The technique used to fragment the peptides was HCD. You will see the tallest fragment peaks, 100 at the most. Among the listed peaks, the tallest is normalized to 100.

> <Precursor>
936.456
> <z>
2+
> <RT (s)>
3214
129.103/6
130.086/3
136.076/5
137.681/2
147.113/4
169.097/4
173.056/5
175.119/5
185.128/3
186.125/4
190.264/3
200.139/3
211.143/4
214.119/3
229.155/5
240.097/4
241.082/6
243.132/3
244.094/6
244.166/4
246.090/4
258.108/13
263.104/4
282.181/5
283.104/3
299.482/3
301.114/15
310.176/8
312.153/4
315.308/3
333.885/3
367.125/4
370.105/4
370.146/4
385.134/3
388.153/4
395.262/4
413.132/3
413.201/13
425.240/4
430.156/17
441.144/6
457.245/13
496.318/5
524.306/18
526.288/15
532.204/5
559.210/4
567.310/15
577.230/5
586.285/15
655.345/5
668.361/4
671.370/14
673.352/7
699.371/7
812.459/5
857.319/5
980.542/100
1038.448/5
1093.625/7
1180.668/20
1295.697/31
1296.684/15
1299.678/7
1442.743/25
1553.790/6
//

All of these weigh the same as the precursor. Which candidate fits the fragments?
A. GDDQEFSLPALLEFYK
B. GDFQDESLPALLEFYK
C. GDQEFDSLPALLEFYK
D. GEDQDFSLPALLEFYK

Pick C, GDQEFDSLPALLEFYK.

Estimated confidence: secure, 99%
Marked peaks: 129.103 = y1-H2O; 130.086 = y1-NH3; 136.076 = Y immonium; 147.113 = y1; 169.097 = int. PA; 173.056 = b2; 185.128 = int. AL; 211.143 = int. LP; 240.097 = int. QE-H2O; 243.132 = int. LE; 244.094 = int. DQ; 258.108 = int. QE; 263.104 = int. FD; 282.181 = int. LPA; 283.104 = b3-H2O; 301.114 = b3; 310.176 = y2; 413.132 = b4-NH3; 413.201 = int. DSLP; 430.156 = b4; 457.245 = y3; 524.306 = int. PALLE; 559.210 = b5-H2O; 577.230 = b5; 586.285 = y4; 699.371 = y5; 812.459 = y6; 980.542 = y8; 1093.625 = y9; 1180.668 = y10; 1295.697 = y11; 1442.743 = y12; 1553.790 = y13-H2O